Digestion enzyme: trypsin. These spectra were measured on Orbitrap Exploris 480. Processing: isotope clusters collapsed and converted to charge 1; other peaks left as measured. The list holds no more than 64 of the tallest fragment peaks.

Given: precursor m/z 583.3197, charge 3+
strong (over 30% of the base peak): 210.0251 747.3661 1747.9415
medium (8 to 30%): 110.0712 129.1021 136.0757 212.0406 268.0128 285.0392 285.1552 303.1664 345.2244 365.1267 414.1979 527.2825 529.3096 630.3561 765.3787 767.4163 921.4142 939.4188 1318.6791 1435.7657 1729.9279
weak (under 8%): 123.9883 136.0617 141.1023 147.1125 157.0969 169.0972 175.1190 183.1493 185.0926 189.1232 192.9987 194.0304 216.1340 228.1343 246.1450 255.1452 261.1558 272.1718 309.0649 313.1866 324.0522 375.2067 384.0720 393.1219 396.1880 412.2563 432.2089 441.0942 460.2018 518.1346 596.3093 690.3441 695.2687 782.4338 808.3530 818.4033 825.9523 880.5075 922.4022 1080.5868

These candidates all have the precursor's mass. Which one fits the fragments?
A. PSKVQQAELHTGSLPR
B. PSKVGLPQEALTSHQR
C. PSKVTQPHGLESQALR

Select A (PSKVQQAELHTGSLPR). Match counts for b and y ions: 14 for A, 8 for B and 8 for C.

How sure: very high, 99%
Marked peaks: 110.0712 (imm H) | 157.0969 (b3++) | 175.1190 (y1+) | 185.0926 (b2+) | 228.1343 (y4-NH3++) | 255.1452 (y2-NH3+) | 272.1718 (y2+) | 313.1866 (b3+) | 375.2067 (y7-H2O++) | 412.2563 (b4+) | 529.3096 (y5+) | 596.3093 (y11-NH3++) | 630.3561 (y6+) | 767.4163 (y7+) | 782.4338 (y14++) | 825.9523 (y15++) | 880.5075 (y8+) | 1080.5868 (y10+) | 1318.6791 (y12-H2O+) | 1435.7657 (y13+) | 1747.9415 (precursor+)